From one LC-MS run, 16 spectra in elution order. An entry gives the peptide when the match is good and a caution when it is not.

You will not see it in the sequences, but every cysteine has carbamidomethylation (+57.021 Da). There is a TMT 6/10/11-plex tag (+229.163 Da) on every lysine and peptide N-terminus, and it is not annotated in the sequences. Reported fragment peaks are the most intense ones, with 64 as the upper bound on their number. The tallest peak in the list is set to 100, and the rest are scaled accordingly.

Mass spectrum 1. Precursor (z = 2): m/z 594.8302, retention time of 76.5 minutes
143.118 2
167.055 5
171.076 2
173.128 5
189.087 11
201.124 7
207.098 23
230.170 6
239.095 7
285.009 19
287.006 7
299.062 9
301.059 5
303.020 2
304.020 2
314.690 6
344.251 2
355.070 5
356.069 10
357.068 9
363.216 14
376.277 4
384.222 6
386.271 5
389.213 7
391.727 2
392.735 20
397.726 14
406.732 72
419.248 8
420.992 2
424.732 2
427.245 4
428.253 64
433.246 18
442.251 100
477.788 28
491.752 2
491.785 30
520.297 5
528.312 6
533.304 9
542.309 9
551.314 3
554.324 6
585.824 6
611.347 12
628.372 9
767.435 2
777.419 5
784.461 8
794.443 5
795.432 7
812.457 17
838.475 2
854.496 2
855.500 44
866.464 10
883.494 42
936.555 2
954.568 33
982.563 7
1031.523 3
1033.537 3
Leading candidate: RGGAGPSAVTS, 99%
Marked peaks: 207.098: y2; 386.271: b1; 628.372: b5; 314.690: b5++; 363.216: b6++; 812.457: b7; 406.732: b7++; 883.494: b8; 442.251: b8++; 982.563: b9; 491.785: b9++; 542.309: b10++; 189.087: y2-H2O; 554.324: b4-NH3; 611.347: b5-NH3; 794.443: b7-H2O; 795.432: b7-NH3; 397.726: b7-H2O++; 866.464: b8-NH3; 433.246: b8-H2O++; 533.304: b10-H2O++; 784.461: a7; 855.500: a8; 954.568: a9; 585.824: parent-H2O++; 173.128: int VT-CO; 201.124: int VT; 230.170: intact tag

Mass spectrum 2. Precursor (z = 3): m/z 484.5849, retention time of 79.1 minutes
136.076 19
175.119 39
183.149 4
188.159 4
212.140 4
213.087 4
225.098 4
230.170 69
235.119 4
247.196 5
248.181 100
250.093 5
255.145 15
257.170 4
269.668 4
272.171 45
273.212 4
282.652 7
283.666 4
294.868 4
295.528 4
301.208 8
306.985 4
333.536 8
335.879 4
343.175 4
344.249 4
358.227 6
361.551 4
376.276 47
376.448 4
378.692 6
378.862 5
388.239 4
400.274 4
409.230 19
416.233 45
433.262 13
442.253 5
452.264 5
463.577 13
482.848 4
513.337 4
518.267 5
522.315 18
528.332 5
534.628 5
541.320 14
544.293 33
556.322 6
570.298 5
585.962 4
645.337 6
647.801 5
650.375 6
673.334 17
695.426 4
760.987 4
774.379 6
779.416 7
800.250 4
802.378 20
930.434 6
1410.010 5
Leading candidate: ADQEEQIHPR, 99%
Marked peaks: 175.119: y1; 272.171: y2; 409.230: y3; 522.315: y4; 650.375: y5; 779.416: y6; 301.208: b1; 416.233: b2; 544.293: b3; 673.334: b4; 802.378: b5; 930.434: b6; 255.145: y2-NH3; 273.212: a1; 388.239: a2; 645.337: a4; 774.379: a5; 230.170: intact tag

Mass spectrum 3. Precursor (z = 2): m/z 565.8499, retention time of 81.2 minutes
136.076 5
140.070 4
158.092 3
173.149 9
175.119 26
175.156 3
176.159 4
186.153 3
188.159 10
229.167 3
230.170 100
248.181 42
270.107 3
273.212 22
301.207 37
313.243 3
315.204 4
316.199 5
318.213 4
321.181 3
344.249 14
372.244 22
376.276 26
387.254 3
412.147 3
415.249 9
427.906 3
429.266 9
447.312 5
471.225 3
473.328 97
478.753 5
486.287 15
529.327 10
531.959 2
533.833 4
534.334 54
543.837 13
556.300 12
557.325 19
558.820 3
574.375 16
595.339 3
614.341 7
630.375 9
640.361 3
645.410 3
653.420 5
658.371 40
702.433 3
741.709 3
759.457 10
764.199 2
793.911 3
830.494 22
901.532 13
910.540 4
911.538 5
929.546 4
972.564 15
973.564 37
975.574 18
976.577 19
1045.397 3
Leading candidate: AAGGATPK, 99%
Marked peaks: 376.276: y1; 473.328: y2; 574.375: y3; 645.410: y4; 702.433: y5; 759.457: y6; 830.494: y7; 301.207: b1; 372.244: b2; 429.266: b3; 486.287: b4; 557.325: b5; 658.371: b6; 640.361: b6-H2O; 273.212: a1; 344.249: a2; 529.327: a5; 630.375: a6; 230.170: intact tag

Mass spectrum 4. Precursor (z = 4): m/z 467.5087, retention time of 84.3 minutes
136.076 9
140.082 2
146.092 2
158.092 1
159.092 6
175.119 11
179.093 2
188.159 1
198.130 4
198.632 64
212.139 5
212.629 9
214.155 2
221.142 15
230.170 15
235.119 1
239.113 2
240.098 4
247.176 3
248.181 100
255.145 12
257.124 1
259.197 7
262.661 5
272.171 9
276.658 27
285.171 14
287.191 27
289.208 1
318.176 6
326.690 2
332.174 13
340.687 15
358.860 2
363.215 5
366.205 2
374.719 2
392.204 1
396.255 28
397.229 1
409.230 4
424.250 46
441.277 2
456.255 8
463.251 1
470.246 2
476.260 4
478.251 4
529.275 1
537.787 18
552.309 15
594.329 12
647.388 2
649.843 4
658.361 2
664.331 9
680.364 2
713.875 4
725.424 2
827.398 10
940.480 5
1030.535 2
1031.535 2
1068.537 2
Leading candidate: HGQQCLKMPGPR, 85%
Marked peaks: 175.119: y1; 272.171: y2; 594.329: y8++; 658.361: y9++; 424.250: b2; 212.629: b2++; 552.309: b3; 276.658: b3++; 680.364: b4; 340.687: b4++; 158.092: y1-NH3; 255.145: y2-NH3; 649.843: y9-NH3++; 713.875: y10-NH3++; 332.174: b4-NH3++; 396.255: a2; 463.251: parent-NH3++++; 230.170: intact tag

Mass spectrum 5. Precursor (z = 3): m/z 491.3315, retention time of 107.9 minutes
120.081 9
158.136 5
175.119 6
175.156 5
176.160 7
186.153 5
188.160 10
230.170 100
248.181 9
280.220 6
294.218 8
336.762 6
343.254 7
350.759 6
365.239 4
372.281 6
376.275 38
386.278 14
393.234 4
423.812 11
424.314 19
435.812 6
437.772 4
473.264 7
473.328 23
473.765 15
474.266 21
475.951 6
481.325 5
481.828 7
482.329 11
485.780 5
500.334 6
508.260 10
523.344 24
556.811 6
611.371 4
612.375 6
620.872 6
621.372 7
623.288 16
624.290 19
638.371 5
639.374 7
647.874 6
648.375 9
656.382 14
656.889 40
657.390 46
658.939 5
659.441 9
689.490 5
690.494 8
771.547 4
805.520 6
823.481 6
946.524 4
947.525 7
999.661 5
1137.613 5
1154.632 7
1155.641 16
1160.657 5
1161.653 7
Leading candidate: KLAVEPK, 95% or LKAIDPK, 5%
Marked peaks (best match): 376.275: y1; 473.328: y2; 294.218: b1++; 350.759: b2++; 771.547: b3; 386.278: b3++; 435.812: b4++; 999.661: b5; 500.334: b5++; 230.170: intact tag

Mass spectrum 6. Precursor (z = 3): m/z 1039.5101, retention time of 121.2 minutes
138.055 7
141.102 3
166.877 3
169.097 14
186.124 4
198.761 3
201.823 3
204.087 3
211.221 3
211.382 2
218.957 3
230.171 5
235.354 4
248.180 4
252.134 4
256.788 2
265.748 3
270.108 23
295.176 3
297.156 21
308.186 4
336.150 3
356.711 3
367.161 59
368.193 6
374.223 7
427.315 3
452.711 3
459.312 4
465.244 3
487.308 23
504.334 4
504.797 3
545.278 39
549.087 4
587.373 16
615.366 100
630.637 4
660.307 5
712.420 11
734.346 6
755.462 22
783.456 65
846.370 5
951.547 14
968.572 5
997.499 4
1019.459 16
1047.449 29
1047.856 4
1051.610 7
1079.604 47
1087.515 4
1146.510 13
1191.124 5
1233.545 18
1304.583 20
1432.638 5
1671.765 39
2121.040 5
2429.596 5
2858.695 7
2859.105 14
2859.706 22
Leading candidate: GSLQPAPAQPPGDPAAQASVSNGEDAGGGAGR, 99%
Marked peaks: 545.278: y7; 660.307: y8; 846.370: y10; 1047.449: y12; 1146.510: y13; 1233.545: y14; 1304.583: y15; 1432.638: y16; 1671.765: y19; 1019.459: y23++; 374.223: b2; 487.308: b3; 615.366: b4; 712.420: b5; 783.456: b6; 951.547: b8; 1079.604: b9; 459.312: a3; 587.373: a4; 755.462: a6; 1051.610: a9; 141.102: int PA-CO; 169.097: int PA; 252.134: int PPG; 270.108: int PGD; 297.156: int QPA; 367.161: int PPGD; 368.193: int APAQ; 465.244: int PAPAQ; 230.171: intact tag

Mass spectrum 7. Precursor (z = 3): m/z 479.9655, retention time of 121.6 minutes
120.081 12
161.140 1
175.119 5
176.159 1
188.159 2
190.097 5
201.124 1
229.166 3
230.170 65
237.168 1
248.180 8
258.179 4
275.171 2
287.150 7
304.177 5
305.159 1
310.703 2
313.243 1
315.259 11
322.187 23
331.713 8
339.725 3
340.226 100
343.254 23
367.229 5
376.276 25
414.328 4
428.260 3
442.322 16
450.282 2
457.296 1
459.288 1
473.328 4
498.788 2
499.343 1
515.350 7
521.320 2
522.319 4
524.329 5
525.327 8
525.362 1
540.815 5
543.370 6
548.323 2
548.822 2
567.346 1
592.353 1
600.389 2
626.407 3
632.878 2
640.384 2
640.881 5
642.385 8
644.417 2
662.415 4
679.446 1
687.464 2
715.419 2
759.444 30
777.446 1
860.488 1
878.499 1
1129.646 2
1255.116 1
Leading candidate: IVTTDFRK, 99%
Marked peaks: 376.276: y1; 679.446: y3; 340.226: y3++; 498.788: y6++; 548.323: y7++; 343.254: b1; 442.322: b2; 543.370: b3; 644.417: b4; 759.444: b5; 515.350: y2-NH3; 258.179: y2-NH3++; 662.415: y3-NH3; 331.713: y3-NH3++; 777.446: y4-NH3; 878.499: y5-NH3; 525.362: b3-H2O; 626.407: b4-H2O; 315.259: a1; 414.328: a2; 201.124: int VT; 304.177: int FR; 120.081: F immonium; 230.170: intact tag; 548.822: y7++ isotope

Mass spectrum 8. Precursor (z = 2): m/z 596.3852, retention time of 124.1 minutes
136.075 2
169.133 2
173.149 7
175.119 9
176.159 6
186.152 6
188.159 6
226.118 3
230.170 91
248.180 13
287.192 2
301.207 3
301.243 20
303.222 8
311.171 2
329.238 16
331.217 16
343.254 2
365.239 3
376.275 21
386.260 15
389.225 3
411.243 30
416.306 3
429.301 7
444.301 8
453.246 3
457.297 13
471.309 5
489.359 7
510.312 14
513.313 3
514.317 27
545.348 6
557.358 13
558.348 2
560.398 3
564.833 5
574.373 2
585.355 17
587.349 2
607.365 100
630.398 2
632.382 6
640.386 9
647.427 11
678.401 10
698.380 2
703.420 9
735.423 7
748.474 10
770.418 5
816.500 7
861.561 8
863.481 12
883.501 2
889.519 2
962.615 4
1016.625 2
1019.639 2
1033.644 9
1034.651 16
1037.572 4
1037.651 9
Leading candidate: TITSALK, 45% or TLTSALK, 45%
Marked peaks (best match): 376.275: y1; 489.359: y2; 560.398: y3; 647.427: y4; 748.474: y5; 861.561: y6; 331.217: b1; 444.301: b2; 545.348: b3; 632.382: b4; 703.420: b5; 816.500: b6; 630.398: y4-NH3; 303.222: a1; 416.306: a2; 230.170: intact tag
Probable second peptide in the scan: APLEHELAGEPQLR (3+), giving 175.119: y1; 513.313: y4; 640.386: b4; 770.418: y7; 883.501: y8

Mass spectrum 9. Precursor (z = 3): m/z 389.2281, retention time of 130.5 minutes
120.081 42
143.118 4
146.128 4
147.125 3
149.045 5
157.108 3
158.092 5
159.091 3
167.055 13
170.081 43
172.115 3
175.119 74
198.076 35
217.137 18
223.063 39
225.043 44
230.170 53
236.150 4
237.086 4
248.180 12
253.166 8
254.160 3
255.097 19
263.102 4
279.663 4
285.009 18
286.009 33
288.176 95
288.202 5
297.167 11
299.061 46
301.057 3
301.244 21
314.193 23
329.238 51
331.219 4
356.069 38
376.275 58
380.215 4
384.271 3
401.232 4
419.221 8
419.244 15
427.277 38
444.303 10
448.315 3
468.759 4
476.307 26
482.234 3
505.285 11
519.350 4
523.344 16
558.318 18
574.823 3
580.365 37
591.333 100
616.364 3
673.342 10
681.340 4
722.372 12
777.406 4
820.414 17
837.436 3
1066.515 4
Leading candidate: VFDMIRR, 99%
Marked peaks: 175.119: y1; 331.219: y2; 444.303: y3; 288.176: y4++; 837.436: y6; 419.221: y6++; 329.238: b1; 476.307: b2; 591.333: b3; 722.372: b4; 157.108: y1-H2O; 158.092: y1-NH3; 314.193: y2-NH3; 427.277: y3-NH3; 558.318: y4-NH3; 279.663: y4-NH3++; 673.342: y5-NH3; 820.414: y6-NH3; 301.244: a1; 448.315: a2; 263.102: int FD; 401.232: int MIR; 120.081: F immonium; 230.170: intact tag

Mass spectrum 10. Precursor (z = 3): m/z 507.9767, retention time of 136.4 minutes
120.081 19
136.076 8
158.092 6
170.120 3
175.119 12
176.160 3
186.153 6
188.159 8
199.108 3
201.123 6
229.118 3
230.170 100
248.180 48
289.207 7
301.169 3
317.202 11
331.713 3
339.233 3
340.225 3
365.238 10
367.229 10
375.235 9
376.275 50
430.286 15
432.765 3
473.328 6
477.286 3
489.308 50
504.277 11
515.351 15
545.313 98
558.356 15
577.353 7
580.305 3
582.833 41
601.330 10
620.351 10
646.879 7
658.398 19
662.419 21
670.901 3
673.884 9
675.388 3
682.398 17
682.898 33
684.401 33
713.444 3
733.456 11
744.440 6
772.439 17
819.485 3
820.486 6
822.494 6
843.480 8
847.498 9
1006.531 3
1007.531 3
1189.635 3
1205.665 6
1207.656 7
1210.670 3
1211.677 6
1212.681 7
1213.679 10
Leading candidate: SLDINAFRK, 99%
Marked peaks: 376.275: y1; 340.225: y3++; 432.765: y5++; 489.308: y6++; 317.202: b1; 430.286: b2; 545.313: b3; 658.398: b4; 772.439: b5; 843.480: b6; 515.351: y2-NH3; 662.419: y3-NH3; 331.713: y3-NH3++; 733.456: y4-NH3; 367.229: y4-NH3++; 847.498: y5-NH3; 289.207: a1; 744.440: a5; 201.123: int LD-CO; 229.118: int LD; 120.081: F immonium; 230.170: intact tag

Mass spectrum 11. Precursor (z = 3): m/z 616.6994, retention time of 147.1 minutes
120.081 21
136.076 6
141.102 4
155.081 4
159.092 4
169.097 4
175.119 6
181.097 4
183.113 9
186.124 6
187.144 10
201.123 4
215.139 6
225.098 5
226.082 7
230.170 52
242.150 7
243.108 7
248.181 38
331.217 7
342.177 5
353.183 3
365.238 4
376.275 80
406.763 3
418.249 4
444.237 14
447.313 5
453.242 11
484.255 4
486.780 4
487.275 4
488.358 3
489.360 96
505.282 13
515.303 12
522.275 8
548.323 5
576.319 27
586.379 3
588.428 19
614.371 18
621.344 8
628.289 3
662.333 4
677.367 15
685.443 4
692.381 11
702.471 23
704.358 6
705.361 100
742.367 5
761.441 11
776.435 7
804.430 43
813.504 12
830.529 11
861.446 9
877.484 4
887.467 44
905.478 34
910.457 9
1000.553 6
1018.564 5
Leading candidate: TSSAEVTIQNVIK, 99%
Marked peaks: 376.275: y1; 489.360: y2; 588.428: y3; 702.471: y4; 830.529: y5; 331.217: b1; 418.249: b2; 505.282: b3; 576.319: b4; 705.361: b5; 804.430: b6; 905.478: b7; 1018.564: b8; 685.443: y4-NH3; 813.504: y5-NH3; 487.275: b3-H2O; 887.467: b7-H2O; 1000.553: b8-H2O; 548.323: a4; 677.367: a5; 776.435: a6; 877.484: a7; 183.113: int VT-H2O; 187.144: int TI-CO; 201.123: int VT; 215.139: int TI; 242.150: int IQ; 243.108: int QN; 342.177: int QNV; 230.170: intact tag

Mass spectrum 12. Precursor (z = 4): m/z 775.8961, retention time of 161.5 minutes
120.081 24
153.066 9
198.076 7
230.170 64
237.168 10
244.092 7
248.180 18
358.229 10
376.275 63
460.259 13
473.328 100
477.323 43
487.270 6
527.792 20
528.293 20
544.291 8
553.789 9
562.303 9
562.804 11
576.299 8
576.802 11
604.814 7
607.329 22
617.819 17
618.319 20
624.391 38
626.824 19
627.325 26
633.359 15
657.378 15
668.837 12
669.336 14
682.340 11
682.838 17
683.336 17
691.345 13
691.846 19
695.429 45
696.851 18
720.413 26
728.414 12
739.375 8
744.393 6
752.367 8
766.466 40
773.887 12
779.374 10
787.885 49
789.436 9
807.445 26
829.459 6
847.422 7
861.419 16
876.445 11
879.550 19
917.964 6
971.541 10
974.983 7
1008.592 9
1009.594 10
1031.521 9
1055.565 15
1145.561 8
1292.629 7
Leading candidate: QEGIATSDNFM(ox)QAFLNVLDQCPK, 99%
Marked peaks: 376.275: y1; 473.328: y2; 237.168: y2++; 633.359: y3; 876.445: y5; 358.229: b1; 487.270: b2; 544.291: b3; 657.378: b4; 728.414: b5; 829.459: b6; 1031.521: b8; 1145.561: b9; 1292.629: b10; 744.393: y4-NH3; 120.081: F immonium; 230.170: intact tag

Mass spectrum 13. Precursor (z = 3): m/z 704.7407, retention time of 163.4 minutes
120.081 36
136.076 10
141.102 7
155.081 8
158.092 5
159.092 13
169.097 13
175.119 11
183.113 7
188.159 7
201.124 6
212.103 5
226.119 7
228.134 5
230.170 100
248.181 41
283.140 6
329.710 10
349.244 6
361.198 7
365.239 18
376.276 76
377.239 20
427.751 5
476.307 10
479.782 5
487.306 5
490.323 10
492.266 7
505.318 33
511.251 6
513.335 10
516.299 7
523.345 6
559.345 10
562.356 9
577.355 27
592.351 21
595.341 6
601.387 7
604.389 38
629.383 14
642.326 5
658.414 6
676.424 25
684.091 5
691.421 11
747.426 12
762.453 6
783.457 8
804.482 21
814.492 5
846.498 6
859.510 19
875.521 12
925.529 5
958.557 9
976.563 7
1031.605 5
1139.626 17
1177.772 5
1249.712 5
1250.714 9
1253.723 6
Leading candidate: FVTVQATFGTQVVEK, 99%
Marked peaks: 376.276: y1; 505.318: y2; 604.389: y3; 377.239: b1; 476.307: b2; 577.355: b3; 676.424: b4; 804.482: b5; 875.521: b6; 976.563: b7; 487.306: y2-H2O; 814.492: y5-NH3; 559.345: b3-H2O; 658.414: b4-H2O; 958.557: b7-H2O; 349.244: a1; 120.081: F immonium; 230.170: intact tag

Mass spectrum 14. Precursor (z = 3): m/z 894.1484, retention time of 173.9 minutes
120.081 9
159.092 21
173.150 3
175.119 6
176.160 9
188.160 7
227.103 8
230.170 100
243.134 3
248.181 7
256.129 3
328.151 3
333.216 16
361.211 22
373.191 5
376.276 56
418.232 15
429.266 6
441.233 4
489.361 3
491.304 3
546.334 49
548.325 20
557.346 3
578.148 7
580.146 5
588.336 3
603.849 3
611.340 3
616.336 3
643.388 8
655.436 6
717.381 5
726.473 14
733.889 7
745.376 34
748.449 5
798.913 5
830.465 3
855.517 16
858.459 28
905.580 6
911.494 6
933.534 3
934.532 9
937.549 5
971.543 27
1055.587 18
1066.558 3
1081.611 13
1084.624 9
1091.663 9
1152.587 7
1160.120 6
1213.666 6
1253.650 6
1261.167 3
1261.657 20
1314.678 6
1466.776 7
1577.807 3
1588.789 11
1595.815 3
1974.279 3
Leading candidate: MGPTELLIEMEDWKGDK with an M+1 precursor, 90%
Marked peaks: 376.276: y1; 491.304: y2; 548.325: y3; 905.580: y4; 1091.663: y5; 546.334: y5++; 603.849: y6++; 1466.776: y8; 733.889: y8++; 1595.815: y9; 911.494: y11++; 1160.120: y16++; 361.211: b1; 418.232: b2; 616.336: b4; 745.376: b5; 858.459: b6; 971.543: b7; 1084.624: b8; 1213.666: b9; 1588.789: b12; 1066.558: b14++; 1152.587: b16++; 1577.807: y9-H2O; 333.216: a1; 588.336: a4; 717.381: a5; 830.465: a6; 243.134: int EL; 256.129: int GPT; 328.151: int PTE; 441.233: int PTEL; 159.092: W immonium; 230.170: intact tag

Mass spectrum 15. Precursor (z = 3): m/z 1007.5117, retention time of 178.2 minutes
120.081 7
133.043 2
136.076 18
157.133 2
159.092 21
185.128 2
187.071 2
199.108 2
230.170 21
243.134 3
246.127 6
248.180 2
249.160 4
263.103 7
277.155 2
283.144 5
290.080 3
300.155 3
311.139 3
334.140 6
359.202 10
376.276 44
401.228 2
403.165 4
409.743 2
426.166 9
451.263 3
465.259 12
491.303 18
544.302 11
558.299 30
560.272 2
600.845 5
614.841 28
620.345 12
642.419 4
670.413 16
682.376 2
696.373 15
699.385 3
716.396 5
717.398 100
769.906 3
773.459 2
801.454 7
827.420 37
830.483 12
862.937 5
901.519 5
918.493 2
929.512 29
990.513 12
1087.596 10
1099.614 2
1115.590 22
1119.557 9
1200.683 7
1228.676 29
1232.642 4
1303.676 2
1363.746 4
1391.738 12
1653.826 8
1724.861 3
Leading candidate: FMPIM(ox)QWLYFDALECLPEDK, 55% or FM(ox)PIMQWLYFDALECLPEDK, 30%
Marked peaks (best match): 376.276: y1; 491.303: y2; 620.345: y3; 717.398: y4; 359.202: y4++; 830.483: y5; 990.513: y6; 1119.557: y7; 1232.642: y8; 1303.676: y9; 699.385: y4-H2O; 801.454: b5-CH4SO; 929.512: b6-CH4SO; 1115.590: b7-CH4SO; 1228.676: b8-CH4SO; 1391.738: b9-CH4SO; 1653.826: b11-CH4SO; 1724.861: b12-CH4SO; 300.155: int DAL; 334.140: int FDA; 403.165: int LEC; 426.166: int YFD; 120.081: F immonium; 133.043: C(cam) immonium; 136.076: Y immonium; 159.092: W immonium; 230.170: intact tag

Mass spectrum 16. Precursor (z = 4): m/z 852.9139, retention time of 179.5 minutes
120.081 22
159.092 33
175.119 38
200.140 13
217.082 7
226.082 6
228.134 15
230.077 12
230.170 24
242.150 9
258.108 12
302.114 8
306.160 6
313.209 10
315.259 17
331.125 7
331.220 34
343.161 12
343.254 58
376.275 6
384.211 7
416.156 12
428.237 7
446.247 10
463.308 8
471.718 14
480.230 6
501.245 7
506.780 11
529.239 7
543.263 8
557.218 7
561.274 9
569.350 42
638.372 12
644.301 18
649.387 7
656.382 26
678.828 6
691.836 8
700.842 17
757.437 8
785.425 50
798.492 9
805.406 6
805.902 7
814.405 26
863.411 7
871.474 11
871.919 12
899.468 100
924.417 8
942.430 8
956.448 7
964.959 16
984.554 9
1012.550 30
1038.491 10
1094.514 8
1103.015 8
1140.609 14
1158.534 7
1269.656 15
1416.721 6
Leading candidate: LPESENLQEFWDNLIGGVDM(ox)VTDDDRR, 99%
Marked peaks: 175.119: y1; 331.220: y2; 446.247: y3; 561.274: y4; 343.254: b1; 569.350: b3; 656.382: b4; 785.425: b5; 899.468: b6; 1012.550: b7; 1140.609: b8; 1269.656: b9; 1416.721: b10; 313.209: y2-H2O; 428.237: y3-H2O; 543.263: y4-H2O; 638.372: b4-H2O; 315.259: a1; 871.474: a6; 984.554: a7; 200.140: int NL-CO; 217.082: int ES; 228.134: int NL; 230.077: int DN; 242.150: int LQ; 258.108: int QE; 302.114: int WD; 331.125: int SEN; 343.161: int DNL; 416.156: int WDN; 529.239: int WDNL; 557.218: int PESEN; 120.081: F immonium; 159.092: W immonium; 230.170: intact tag

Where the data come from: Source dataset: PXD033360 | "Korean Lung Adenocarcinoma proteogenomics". Species: Homo sapiens. The sample: material: lung tissue; clinical group: never-smoker lung adenocarcinoma without EGFR or ALK alteration; extract: tryptic peptides, high-pH reversed-phase fraction, global proteome; fraction: 21. The digest was prepared with trypsin. The measurements used Q Exactive as the mass spectrometer and HCD for fragmentation.